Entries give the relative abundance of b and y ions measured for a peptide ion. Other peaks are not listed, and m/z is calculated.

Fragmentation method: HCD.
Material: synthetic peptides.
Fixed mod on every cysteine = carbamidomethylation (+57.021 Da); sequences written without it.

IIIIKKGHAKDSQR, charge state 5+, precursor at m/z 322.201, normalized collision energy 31
Peak: 175.119, Intensity: 40 [y1+] | Peak: 227.175, Intensity: 12 [b2+] | Peak: 281.147, Intensity: 3 [y7+++] | Peak: 303.178, Intensity: 6 [y2+] | Peak: 352.688, Intensity: 5 [y6++]
Peak: 385.551, Intensity: 14 [y10+++] | Peak: 390.210, Intensity: 41 [y3+] | Peak: 421.217, Intensity: 22 [y7++] | Peak: 423.246, Intensity: 18 [y11+++] | Peak: 449.728, Intensity: 37 [y8++]
Peak: 460.941, Intensity: 11 [y12+++] | Peak: 505.237, Intensity: 37 [y4+] | Peak: 513.776, Intensity: 85 [y9++] | Peak: 577.823, Intensity: 100 [y10++] | Peak: 633.331, Intensity: 26 [y5+]
Peak: 634.365, Intensity: 23 [y11++] | Peak: 704.369, Intensity: 36 [y6+] | Peak: 841.427, Intensity: 8 [y7+] | Peak: 898.449, Intensity: 27 [y8+] | Peak: 1026.544, Intensity: 3 [y9+]

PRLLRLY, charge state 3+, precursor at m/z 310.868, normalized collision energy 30
Peak: 127.584, Intensity: 4 [b2++] | Peak: 182.081, Intensity: 18 [y1+] | Peak: 184.126, Intensity: 2 [b3++] | Peak: 254.161, Intensity: 62 [b2+] | Peak: 295.165, Intensity: 4 [y2+]
Peak: 318.719, Intensity: 100 [b5++] | Peak: 367.245, Intensity: 15 [b3+] | Peak: 375.261, Intensity: 2 [b6++] | Peak: 417.271, Intensity: 42 [y6++] | Peak: 451.266, Intensity: 42 [y3+]
Peak: 480.329, Intensity: 11 [b4+] | Peak: 564.350, Intensity: 24 [y4+] | Peak: 636.430, Intensity: 1 [b5+] | Peak: 677.434, Intensity: 12 [y5+]

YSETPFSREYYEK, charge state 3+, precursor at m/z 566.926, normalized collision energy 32
Peak: 147.113, Intensity: 39 [y1+] | Peak: 251.103, Intensity: 23 [b2+] | Peak: 276.155, Intensity: 19 [y2+] | Peak: 380.145, Intensity: 2 [b3+] | Peak: 439.219, Intensity: 10 [y3+]
Peak: 481.193, Intensity: 2 [b4+] | Peak: 487.733, Intensity: 2 [y7++] | Peak: 561.267, Intensity: 6 [y8++] | Peak: 602.282, Intensity: 7 [y4+] | Peak: 609.793, Intensity: 100 [y9++]
Peak: 660.317, Intensity: 47 [y10++] | Peak: 724.838, Intensity: 29 [y11++] | Peak: 731.325, Intensity: 1 [y5+] | Peak: 768.354, Intensity: 67 [y12++] | Peak: 887.426, Intensity: 1 [y6+]
Peak: 974.458, Intensity: 6 [y7+] | Peak: 1097.490, Intensity: 4 [b9+] | Peak: 1121.526, Intensity: 7 [y8+] | Peak: 1218.579, Intensity: 22 [y9+] | Peak: 1260.553, Intensity: 5 [b10+]
Peak: 1319.627, Intensity: 3 [y10+]

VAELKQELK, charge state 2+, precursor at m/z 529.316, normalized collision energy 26
Peak: 147.113, Intensity: 100 [y1+] | Peak: 171.113, Intensity: 50 [b2+] | Peak: 260.197, Intensity: 50 [y2+] | Peak: 479.782, Intensity: 75 [y8++] | Peak: 798.436, Intensity: 25 [b7+]
Peak: 887.520, Intensity: 50 [y7+]

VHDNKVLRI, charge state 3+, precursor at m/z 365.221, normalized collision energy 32
Peak: 132.102, Intensity: 2 [y1+] | Peak: 237.135, Intensity: 35 [b2+] | Peak: 288.203, Intensity: 56 [y2+] | Peak: 297.653, Intensity: 7 [b5++] | Peak: 314.729, Intensity: 2 [y5++]
Peak: 352.162, Intensity: 25 [b3+] | Peak: 371.750, Intensity: 4 [y6++] | Peak: 401.287, Intensity: 100 [y3+] | Peak: 466.204, Intensity: 5 [b4+] | Peak: 497.793, Intensity: 20 [y8++]
Peak: 500.355, Intensity: 68 [y4+] | Peak: 594.299, Intensity: 4 [b5+] | Peak: 628.450, Intensity: 11 [y5+] | Peak: 742.493, Intensity: 16 [y6+] | Peak: 857.520, Intensity: 22 [y7+]

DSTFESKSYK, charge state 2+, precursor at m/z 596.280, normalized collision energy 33
Peak: 147.113, Intensity: 93 [y1+] | Peak: 203.066, Intensity: 27 [b2+] | Peak: 304.114, Intensity: 11 [b3+] | Peak: 310.176, Intensity: 22 [y2+] | Peak: 397.208, Intensity: 42 [y3+]
Peak: 444.727, Intensity: 11 [y7++] | Peak: 495.251, Intensity: 28 [y8++] | Peak: 525.303, Intensity: 16 [y4+] | Peak: 538.767, Intensity: 29 [y9++] | Peak: 612.335, Intensity: 62 [y5+]
Peak: 667.257, Intensity: 5 [b6+] | Peak: 741.378, Intensity: 93 [y6+] | Peak: 882.384, Intensity: 9 [b8+] | Peak: 888.446, Intensity: 100 [y7+] | Peak: 989.494, Intensity: 40 [y8+]

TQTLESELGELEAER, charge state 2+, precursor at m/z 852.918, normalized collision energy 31
Peak: 175.119, Intensity: 17 [y1+] | Peak: 230.114, Intensity: 85 [b2+] | Peak: 304.162, Intensity: 5 [y2+] | Peak: 331.161, Intensity: 43 [b3+] | Peak: 375.199, Intensity: 21 [y3+]
Peak: 444.245, Intensity: 7 [b4+] | Peak: 504.241, Intensity: 14 [y4+] | Peak: 573.288, Intensity: 7 [b5+] | Peak: 617.325, Intensity: 27 [y5+] | Peak: 660.320, Intensity: 2 [b6+]
Peak: 746.368, Intensity: 14 [y6+] | Peak: 789.362, Intensity: 3 [b7+] | Peak: 803.389, Intensity: 91 [y7+] | Peak: 902.447, Intensity: 1 [b8+] | Peak: 916.473, Intensity: 69 [y8+]
Peak: 1045.516, Intensity: 34 [y9+] | Peak: 1132.548, Intensity: 100 [y10+] | Peak: 1261.591, Intensity: 79 [y11+] | Peak: 1374.675, Intensity: 42 [y12+] | Peak: 1475.722, Intensity: 69 [y13+]

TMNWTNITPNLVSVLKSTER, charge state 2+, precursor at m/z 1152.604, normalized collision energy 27
Peak: 175.119, Intensity: 8 [y1+] | Peak: 347.138, Intensity: 20 [b3+] | Peak: 405.209, Intensity: 7 [y3+] | Peak: 492.241, Intensity: 22 [y4+] | Peak: 533.218, Intensity: 11 [b4+]
Peak: 620.336, Intensity: 11 [y5+] | Peak: 634.265, Intensity: 12 [b5+] | Peak: 733.420, Intensity: 16 [y6+] | Peak: 748.308, Intensity: 8 [b6+] | Peak: 832.489, Intensity: 4 [y7+]
Peak: 835.975, Intensity: 7 [y15++] | Peak: 861.392, Intensity: 28 [b7+] | Peak: 886.499, Intensity: 12 [y16++] | Peak: 919.521, Intensity: 23 [y8+] | Peak: 962.440, Intensity: 19 [b8+]
Peak: 979.539, Intensity: 14 [y17++] | Peak: 1036.560, Intensity: 13 [y18++] | Peak: 1342.769, Intensity: 100 [y12+] | Peak: 1443.817, Intensity: 74 [y13+] | Peak: 1556.901, Intensity: 16 [y14+]
Peak: 1670.944, Intensity: 16 [y15+] | Peak: 1771.991, Intensity: 13 [y16+]

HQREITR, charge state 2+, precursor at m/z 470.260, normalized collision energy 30
Peak: 175.119, Intensity: 100 [y1+] | Peak: 266.125, Intensity: 18 [b2+] | Peak: 276.167, Intensity: 8 [y2+] | Peak: 337.701, Intensity: 5 [y5++] | Peak: 383.204, Intensity: 6 [b6++]
Peak: 389.251, Intensity: 26 [y3+] | Peak: 401.730, Intensity: 25 [y6++] | Peak: 422.226, Intensity: 6 [b3+] | Peak: 518.293, Intensity: 19 [y4+] | Peak: 551.268, Intensity: 21 [b4+]
Peak: 765.400, Intensity: 22 [b6+]